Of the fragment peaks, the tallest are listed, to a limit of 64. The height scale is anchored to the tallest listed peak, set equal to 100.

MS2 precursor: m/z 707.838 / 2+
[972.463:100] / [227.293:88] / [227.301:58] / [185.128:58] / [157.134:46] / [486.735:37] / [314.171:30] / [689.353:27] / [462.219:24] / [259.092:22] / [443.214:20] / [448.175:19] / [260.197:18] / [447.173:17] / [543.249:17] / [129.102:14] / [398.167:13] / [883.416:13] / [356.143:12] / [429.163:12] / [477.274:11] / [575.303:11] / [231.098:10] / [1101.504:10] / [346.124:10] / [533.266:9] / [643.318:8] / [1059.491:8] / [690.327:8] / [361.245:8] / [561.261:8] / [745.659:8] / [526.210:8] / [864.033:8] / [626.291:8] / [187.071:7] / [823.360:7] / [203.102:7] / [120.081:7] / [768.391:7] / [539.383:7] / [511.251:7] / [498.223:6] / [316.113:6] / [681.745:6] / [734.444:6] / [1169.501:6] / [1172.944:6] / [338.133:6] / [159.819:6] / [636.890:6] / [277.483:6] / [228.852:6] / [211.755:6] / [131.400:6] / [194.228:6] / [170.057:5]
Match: ALEEPANDIKEDA
Match probability: 0.99
Elemental formula: C59H95N15O25 | Theoretical neutral mass: 1413.6624 Da | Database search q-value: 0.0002 | Specificity: one end was not made by the enzyme
Peak annotations:
[972.463:100] (y9) / [227.293:88] (?) / [227.301:58] (?) / [185.128:58] (b2) / [157.134:46] (a2) / [486.735:37] (y9^2+) / [314.171:30] (b3) / [689.353:27] (?) / [462.219:24] (y4) / [259.092:22] (?) / [443.214:20] (b4) / [448.175:19] (?) / [260.197:18] (?) / [447.173:17] (?) / [543.249:17] (?) / [129.102:14] (?) / [398.167:13] (int(PAND)) / [883.416:13] (?) / [356.143:12] (int(EEP)) / [429.163:12] (?) / [477.274:11] (?) / [575.303:11] (y5) / [231.098:10] (?) / [1101.504:10] (y10) / [346.124:10] (?) / [533.266:9] (?) / [643.318:8] (?) / [1059.491:8] (?) / [690.327:8] (y6) / [361.245:8] (?) / [561.261:8] (?) / [745.659:8] (?) / [526.210:8] (?) / [864.033:8] (?) / [626.291:8] (?) / [187.071:7] (y2-18) / [823.360:7] (?) / [203.102:7] (?) / [120.081:7] (?) / [768.391:7] (?) / [539.383:7] (?) / [511.251:7] (int(PANDI)) / [498.223:6] (?) / [316.113:6] (y3-18) / [681.745:6] (?) / [734.444:6] (?) / [1169.501:6] (?) / [1172.944:6] (?) / [338.133:6] (int(EEP-18)) / [159.819:6] (?) / [636.890:6] (?) / [277.483:6] (?) / [228.852:6] (?) / [211.755:6] (?) / [131.400:6] (?) / [194.228:6] (?) / [170.057:5] (?)

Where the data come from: Sample source (organism): Homo sapiens. Proteins were digested with trypsin. Spectra were recorded on Orbitrap Exploris 480 using HCD fragmentation.